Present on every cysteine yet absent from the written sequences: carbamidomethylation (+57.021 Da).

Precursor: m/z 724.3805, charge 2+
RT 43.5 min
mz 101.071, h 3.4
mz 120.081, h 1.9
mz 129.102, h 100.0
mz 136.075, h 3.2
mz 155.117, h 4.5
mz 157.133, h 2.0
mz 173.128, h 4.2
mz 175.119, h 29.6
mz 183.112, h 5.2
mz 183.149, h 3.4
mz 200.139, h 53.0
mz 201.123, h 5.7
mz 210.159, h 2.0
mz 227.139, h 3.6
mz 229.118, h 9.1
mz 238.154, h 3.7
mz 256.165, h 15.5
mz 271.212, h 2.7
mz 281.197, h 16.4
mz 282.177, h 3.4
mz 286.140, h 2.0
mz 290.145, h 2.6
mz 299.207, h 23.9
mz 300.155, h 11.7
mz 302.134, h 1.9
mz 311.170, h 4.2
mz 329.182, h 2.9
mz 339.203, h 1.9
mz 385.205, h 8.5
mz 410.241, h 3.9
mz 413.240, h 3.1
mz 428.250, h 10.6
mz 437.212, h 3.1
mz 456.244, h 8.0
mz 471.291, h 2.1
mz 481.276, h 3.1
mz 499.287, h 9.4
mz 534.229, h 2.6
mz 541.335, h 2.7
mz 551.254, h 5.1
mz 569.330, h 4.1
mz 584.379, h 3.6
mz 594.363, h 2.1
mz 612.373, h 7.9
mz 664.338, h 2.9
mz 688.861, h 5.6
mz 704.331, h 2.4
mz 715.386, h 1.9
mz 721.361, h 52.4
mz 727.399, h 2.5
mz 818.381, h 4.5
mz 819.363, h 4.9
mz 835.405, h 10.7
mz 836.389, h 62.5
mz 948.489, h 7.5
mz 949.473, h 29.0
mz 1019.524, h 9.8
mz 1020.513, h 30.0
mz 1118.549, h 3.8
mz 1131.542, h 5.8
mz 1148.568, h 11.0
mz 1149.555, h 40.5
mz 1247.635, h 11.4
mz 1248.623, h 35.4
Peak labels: 120.08 -> immonium F, 175.12 -> y1, 183.11 -> b2-NH3, 200.14 -> b2, 201.12 -> internal VE-CO, 229.12 -> internal VE, 271.21 -> a3, 281.20 -> b3-H2O, 286.14 -> internal IN[Deamidated]G, 290.15 -> y2, 299.21 -> b3, 300.16 -> internal VEA, 410.24 -> b4-H2O, 413.24 -> internal VEAI, 428.25 -> b4, 437.21 -> y3, 471.29 -> a5, 481.28 -> b5-H2O, 499.29 -> b5, 534.23 -> y4-NH3, 551.25 -> y4, 584.38 -> a6, 594.36 -> b6-H2O, 612.37 -> b6, 664.34 -> y5, 688.86 -> y12 2+, 704.33 -> y6-NH3, 721.36 -> y6, 727.40 -> b7, 818.38 -> y7-H2O, 819.36 -> y7-NH3, 836.39 -> y7, 949.47 -> y8, 1020.51 -> y9, 1131.54 -> y10-H2O, 1149.56 -> y10, 1248.62 -> y11
Possible sequences:
1. AKVEAIN[Deamidated]GLNFDR, 99%
Formula: C63H102N18O21
Mass error: -0.2 ppm
Bonds covered: 12 of 12
Protein: Corrinoid/iron-sulfur protein large subunit (acsC, Q07340)
Location: 109-121
Species: Moorella thermoacetica
Order taken from the database: none

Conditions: Sample organism: Moorella thermoacetica ATCC 39073. Experimental condition: strain: ATCC 39073; material: spores; treatment: sporulation at 55 °C; medium: meat liver agar; extract: total spore protein extract. The protease used was trypsin. Measured on Exactive Plus (HCD).